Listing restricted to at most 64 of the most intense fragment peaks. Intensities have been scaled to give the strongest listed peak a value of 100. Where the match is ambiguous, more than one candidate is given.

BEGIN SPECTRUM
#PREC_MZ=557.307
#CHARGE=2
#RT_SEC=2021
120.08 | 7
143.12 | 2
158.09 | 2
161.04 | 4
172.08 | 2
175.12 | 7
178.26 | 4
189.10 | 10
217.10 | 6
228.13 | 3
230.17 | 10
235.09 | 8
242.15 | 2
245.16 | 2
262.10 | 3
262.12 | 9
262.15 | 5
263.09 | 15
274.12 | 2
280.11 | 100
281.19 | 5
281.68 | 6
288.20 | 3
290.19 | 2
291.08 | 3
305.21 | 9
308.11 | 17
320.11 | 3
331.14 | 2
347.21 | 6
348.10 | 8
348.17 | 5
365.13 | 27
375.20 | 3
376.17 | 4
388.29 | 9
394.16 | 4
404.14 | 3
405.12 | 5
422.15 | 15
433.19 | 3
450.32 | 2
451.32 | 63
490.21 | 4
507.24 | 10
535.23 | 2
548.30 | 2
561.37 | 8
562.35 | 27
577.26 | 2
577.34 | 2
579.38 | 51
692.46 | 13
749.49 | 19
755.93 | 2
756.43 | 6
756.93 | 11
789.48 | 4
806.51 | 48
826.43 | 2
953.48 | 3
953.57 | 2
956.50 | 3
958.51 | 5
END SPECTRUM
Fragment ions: 451.32 = y1 +K(+304.21), 579.38 = y2 +Q, 692.46 = y3 +L, 749.49 = y4 +G, 806.51 = y5 +G, 953.57 = y6 +F, 308.11 = b2 +C(+57.02)F, 365.13 = b3 +G, 422.15 = b4 +G, 535.23 = b5 +L, 561.37 = y2-H2O, 562.35 = y2-NH3, 789.48 = y5-NH3, 404.14 = b4-H2O, 280.11 = a2, 394.16 = a4, 507.24 = a5, 548.30 = prec-H2O 2+, 228.13 = internal-GGL, 242.15 = internal-LQ, 262.12 = internal-FGG, 375.20 = internal-FGGL, 120.08 = imm F, 305.21 = cleaved tag
First choice: C(+57.02)FGGLQK(+304.21)
Match confidence: confident
Alternatives: none
Mods: carbamidomethylation on C1 and a TMTpro tag on K7
Molecular formula: C43[13C]7H81N11[15N]2O13S
Monoisotopic mass: 1112.5973 Da
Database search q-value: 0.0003
Protein: S-formylglutathione hydrolase (Esd, Q9R0P3)
Measured neutral mass: 1112.599 Da
Order not shown by the fragments: none

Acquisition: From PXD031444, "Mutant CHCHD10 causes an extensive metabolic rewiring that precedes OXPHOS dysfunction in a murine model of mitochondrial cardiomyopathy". The sample originates from Mus musculus. Sample conditions: material: heart. Proteins were proteolysed with trypsin. Which instrument and fragmentation? Orbitrap Fusion Lumos and HCD.